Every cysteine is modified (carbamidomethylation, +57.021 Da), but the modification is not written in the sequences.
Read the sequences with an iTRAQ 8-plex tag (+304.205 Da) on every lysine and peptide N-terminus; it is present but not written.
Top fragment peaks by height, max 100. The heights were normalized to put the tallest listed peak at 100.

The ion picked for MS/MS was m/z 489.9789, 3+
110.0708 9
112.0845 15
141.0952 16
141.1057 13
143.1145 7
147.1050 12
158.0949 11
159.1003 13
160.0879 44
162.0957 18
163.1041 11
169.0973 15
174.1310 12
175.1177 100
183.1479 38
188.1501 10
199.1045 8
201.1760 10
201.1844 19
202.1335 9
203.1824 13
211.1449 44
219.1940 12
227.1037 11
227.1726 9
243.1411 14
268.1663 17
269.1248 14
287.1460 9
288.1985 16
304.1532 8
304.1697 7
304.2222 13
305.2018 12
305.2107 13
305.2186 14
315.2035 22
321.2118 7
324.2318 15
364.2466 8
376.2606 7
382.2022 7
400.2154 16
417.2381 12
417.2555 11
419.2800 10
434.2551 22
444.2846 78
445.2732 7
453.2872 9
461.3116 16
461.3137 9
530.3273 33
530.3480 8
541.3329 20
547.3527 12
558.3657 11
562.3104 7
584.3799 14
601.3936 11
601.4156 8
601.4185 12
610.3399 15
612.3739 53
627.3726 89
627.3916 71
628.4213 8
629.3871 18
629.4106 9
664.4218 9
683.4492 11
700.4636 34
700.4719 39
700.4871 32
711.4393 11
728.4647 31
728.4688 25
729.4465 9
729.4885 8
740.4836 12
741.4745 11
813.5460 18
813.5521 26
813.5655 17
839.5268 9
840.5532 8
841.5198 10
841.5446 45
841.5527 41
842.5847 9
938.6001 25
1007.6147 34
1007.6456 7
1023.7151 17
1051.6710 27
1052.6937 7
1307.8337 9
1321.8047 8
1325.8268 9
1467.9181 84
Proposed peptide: RPAVLPLLER
Reliability: high, 99%
Mods: only the fixed ones
Mass error: -6.2 ppm
Share of listed intensity explained: 36%
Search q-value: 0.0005
Species: Mus musculus
Precursor neutral mass: 1466.915 Da
Order not shown by the fragments: L8-E9
Fragment assignments: y(1)-17 (158.09); y(1) (175.12); int PAV (268.17); tag ion (305.21); b(3)(2+) (315.20); y(3)-17 (400.22); y(3) (417.24); b(1) (461.31); y(4) (530.33); b(2)-17 (541.33); b(2) (558.37); a(3) (601.42); b(3)-17 (612.37); y(5) (627.39); b(3) (629.41); a(4) (700.47); b(4)-17 (711.44); b(4) (728.47); a(5) (813.55); y(7) (839.53); b(5) (841.55); b(6) (938.60); y(9) (1007.61); parent (1467.92)

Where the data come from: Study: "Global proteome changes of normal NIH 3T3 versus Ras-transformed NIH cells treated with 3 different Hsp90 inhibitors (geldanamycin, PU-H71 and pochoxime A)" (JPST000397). Source species: Mus musculus. Peptides were generated by digestion with trypsin. Spectra were acquired on TripleTOF 5600.